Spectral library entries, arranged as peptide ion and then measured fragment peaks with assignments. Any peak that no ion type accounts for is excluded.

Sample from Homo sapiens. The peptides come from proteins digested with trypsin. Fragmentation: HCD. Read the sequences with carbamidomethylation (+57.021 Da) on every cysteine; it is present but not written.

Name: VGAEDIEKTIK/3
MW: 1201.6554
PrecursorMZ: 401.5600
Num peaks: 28
102.055 481 E immonium
129.102 999 a2
130.086 354 y1-NH3
147.113 362 y1
157.097 89 b2
242.186 39 y2-H2O
258.109 51 GAE internal
260.197 88 y2
316.113 69 AED internal
341.183 38 EKT-H2O internal
343.235 46 y3-H2O
358.162 50 EDI internal
359.194 39 EKT internal
361.244 171 y3
373.134 90 GAED internal
423.750 31 y7++
472.275 53 IEKT internal
479.268 118 y8-H2O++
487.206 31 EDIE internal
488.269 41 y8++
489.340 122 y4
552.297 40 y10++
600.370 56 y5-H2O
618.382 226 y5
731.464 129 y6
846.492 227 y7
957.526 54 y8-H2O
975.532 110 y8
Confidence: very strong